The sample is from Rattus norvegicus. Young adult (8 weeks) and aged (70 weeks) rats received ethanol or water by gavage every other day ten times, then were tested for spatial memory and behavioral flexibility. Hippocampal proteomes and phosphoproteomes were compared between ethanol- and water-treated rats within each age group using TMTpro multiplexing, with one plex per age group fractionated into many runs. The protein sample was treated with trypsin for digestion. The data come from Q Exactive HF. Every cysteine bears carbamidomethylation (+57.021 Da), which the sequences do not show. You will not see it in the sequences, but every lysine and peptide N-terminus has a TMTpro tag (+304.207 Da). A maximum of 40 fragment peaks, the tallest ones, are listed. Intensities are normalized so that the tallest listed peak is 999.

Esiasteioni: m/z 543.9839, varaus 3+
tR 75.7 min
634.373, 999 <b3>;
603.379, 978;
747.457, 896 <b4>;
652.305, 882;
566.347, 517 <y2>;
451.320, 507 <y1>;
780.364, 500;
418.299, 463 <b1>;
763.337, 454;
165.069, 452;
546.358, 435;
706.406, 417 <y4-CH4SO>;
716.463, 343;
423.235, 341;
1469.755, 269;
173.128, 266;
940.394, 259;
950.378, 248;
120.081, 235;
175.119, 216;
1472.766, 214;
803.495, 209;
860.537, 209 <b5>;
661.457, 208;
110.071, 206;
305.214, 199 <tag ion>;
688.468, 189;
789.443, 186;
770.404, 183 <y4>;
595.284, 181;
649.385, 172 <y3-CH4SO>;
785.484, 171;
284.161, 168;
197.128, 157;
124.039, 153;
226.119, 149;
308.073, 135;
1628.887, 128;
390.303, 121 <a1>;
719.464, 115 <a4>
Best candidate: ISELLGM[Oxidation]DK
P(correct): 99%
Modifications: oxidation on M7
Formula: C59[13C]14H126N12[15N]4O22S
Calculated mass: 1628.9304 Da
Precursor mass error: -0.3 ppm
Intensity explained: 37%
Bond coverage: 6 of 8
Neutral mass: 1628.930 Da
Residues the ladder does not order: S2-E3, G6-M7